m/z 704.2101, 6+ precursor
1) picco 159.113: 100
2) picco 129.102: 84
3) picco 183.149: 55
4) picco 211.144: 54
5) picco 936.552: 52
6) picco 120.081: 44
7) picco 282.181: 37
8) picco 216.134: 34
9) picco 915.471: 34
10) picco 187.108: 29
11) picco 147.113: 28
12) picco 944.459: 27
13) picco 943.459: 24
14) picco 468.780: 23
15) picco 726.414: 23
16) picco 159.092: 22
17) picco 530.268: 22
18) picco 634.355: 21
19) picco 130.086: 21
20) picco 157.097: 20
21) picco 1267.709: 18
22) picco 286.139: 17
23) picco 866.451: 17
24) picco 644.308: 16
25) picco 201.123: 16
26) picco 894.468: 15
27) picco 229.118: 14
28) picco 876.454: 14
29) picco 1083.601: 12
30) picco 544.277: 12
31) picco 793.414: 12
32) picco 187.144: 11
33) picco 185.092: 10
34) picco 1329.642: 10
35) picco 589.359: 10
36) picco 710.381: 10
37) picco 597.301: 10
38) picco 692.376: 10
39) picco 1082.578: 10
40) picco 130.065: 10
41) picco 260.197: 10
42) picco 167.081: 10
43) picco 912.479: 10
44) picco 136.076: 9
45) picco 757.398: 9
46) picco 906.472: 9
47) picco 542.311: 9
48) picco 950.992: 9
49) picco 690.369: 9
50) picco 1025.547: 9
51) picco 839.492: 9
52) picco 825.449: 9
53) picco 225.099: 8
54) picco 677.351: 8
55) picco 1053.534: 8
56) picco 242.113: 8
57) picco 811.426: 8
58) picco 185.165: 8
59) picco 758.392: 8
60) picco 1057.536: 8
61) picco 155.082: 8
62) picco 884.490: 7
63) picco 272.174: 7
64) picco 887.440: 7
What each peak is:
| m/z | ion |
|---|---|
| 147.113 | y1 +K |
| 260.197 | y2 +L |
| 187.144 | y3(2+) +I |
| 589.359 | y5 +ES |
| 726.414 | y6 +H |
| 839.492 | y7 +L |
| 936.552 | y8 +P |
| 468.780 | y8(2+) |
| 542.311 | y9(2+) +F |
| 1267.709 | y11 +PS |
| 634.355 | y11(2+) |
| 187.108 | b2 +SV |
| 597.301 | b6 |
| 710.381 | b7 +L |
| 811.426 | b8 +T |
| 912.479 | b9 +T |
| 1082.578 | b11 +LG |
| 129.102 | y1-18 |
| 130.086 | y1-17 |
| 690.369 | y12-17(2+) |
| 692.376 | b7-18 |
| 793.414 | b8-18 |
| 894.468 | b9-18 |
| 159.113 | a2 |
| 157.097 | internal GV |
| 167.081 | internal PS-18 |
| 183.149 | internal PL-28 |
| 185.092 | internal PS |
| 201.123 | internal SL |
| 211.144 | internal PL |
| 216.134 | internal SK |
| 225.099 | internal SH |
| 229.118 | internal VE |
| 286.139 | internal GVE |
| 120.081 | immonium F |
Assignment: SVVSHSLTTLGVEVSKPPPQHDKIEASEPSFPLHESILK
Est. probability: 0.90
Modified residues: none
Chemical formula: C189H303N49O60
Theoretical neutral mass: 4219.2165 Da
Error: +0.1 ppm
From protein: Lamina-associated polypeptide 2, isoforms alpha/zeta (Tmpo, Q61033)

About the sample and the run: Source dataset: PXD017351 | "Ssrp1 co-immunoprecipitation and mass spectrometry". Taxon: Mus musculus. The study asks how the histone H2A/H2B chaperone FACT silences endogenous retroviruses in mouse embryonic stem cells. To find Ssrp1 interaction partners, HA-tagged Ssrp1 was immunoprecipitated from mouse embryonic stem cells and compared with cells expressing the HA tag alone. Experimental condition: strain: E14 embryonic stem cells; material: cells; treatment: control: 3HA tag only (empty pCAG-3HA); extract: anti-HA immunoprecipitation. Enzyme used for proteolysis: trypsin. Peptides were fragmented with HCD and the spectra were recorded on Q Exactive.